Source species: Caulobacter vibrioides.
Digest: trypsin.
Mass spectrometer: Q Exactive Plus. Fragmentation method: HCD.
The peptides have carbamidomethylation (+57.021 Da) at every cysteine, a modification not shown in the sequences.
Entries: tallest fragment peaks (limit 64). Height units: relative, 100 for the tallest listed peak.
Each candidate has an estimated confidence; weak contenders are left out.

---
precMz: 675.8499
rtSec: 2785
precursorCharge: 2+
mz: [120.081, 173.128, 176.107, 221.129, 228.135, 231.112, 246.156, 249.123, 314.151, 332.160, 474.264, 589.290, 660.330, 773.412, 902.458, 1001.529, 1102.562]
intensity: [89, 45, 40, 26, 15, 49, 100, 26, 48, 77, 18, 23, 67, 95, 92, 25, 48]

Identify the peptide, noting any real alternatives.
- FTTVELADLDAR	near certain, 99%

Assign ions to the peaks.
120.081: imm. F, 221.129: a2, 231.112: b2-H2O, 246.156: y2, 249.123: b2, 332.160: b3-H2O, 474.264: y4, 589.290: y5, 660.330: y6, 773.412: y7, 902.458: y8, 1001.529: y9, 1102.562: y10